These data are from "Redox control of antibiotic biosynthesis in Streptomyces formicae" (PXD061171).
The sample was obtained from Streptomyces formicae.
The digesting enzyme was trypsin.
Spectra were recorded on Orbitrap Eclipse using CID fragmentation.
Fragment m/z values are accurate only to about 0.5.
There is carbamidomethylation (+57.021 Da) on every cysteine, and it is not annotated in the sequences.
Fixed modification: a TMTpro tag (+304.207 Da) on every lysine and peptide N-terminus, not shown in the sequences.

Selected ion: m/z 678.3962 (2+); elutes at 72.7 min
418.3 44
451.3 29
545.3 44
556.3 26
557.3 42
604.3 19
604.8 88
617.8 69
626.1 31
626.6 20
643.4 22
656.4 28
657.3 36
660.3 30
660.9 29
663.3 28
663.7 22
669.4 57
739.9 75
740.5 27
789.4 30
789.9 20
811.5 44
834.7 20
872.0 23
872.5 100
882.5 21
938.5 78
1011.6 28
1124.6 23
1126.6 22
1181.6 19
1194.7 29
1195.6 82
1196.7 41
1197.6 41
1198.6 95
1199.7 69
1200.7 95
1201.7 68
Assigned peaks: 418.3 (b1); 545.3 (y5); 656.4 (y6-H2O); 669.4 (p-H2O^2+); 811.5 (b4); 938.5 (y8); 1011.6 (b6); 1124.6 (b7); 1181.6 (b8)
Best hit: LYTESLIGR, probability 0.99
Mods: only the fixed ones | Formula: C55[13C]7H103N13[15N]2O18 | Calculated mass: 1354.7781 Da | Matched intensity: 21% | Cleavages seen: 5 of 8 | Observed mass: 1354.778 Da